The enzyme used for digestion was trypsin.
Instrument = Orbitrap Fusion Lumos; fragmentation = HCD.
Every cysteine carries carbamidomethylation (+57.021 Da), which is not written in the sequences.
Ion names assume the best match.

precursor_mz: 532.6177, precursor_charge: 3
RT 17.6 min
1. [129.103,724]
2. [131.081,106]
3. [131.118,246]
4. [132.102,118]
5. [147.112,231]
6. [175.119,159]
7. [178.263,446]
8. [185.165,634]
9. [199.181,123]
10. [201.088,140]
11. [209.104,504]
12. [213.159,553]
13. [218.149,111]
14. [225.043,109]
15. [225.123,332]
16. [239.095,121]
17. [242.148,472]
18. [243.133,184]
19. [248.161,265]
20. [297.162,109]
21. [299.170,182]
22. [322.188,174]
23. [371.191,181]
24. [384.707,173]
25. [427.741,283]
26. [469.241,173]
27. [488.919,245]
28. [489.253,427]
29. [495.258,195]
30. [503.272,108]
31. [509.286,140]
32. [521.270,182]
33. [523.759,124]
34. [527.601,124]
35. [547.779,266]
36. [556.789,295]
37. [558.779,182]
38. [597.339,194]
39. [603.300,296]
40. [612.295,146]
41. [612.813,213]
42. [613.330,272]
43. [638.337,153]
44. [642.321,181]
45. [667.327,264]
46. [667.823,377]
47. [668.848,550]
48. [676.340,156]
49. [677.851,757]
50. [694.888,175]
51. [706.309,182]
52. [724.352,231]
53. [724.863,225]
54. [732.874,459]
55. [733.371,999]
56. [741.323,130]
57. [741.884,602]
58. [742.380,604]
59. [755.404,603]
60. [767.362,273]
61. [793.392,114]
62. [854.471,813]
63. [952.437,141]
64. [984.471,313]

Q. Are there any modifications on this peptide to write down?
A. No, none.

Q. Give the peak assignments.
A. {"y1 +L": 132.102, "y4 +HAE": 469.241, "y5 +K": 597.339, "y5 2+": 299.170, "y9": 984.471, "y10 2+ +K": 556.789, "y11 2+ +L": 613.330, "y12 2+ +E": 677.851, "y13 2+ +Q": 741.884, "b2 +IQ": 242.148, "b3 +E": 371.191, "b13 2+": 732.874, "y2-H2O": 243.133, "y10-H2O 2+": 547.779, "y12-H2O 2+": 668.848, "y13-NH3 2+": 733.371, "b2-NH3": 225.123, "b13-NH3 2+": 724.352, "y13 2+ M+1": 742.380}

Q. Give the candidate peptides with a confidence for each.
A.
- IQELKGSQDKHAEL | near certain

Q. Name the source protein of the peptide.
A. Pyrethroid hydrolase Ces2a (Ces2a, Q8QZR3), residues 545 to 558.

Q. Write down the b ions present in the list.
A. b2, b3 and b13.

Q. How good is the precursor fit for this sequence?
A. The calculated m/z comes out at 532.6178, for an error of -0.1 ppm.

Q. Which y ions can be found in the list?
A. y1, y4, y5, y9, y10, y11, y12 and y13.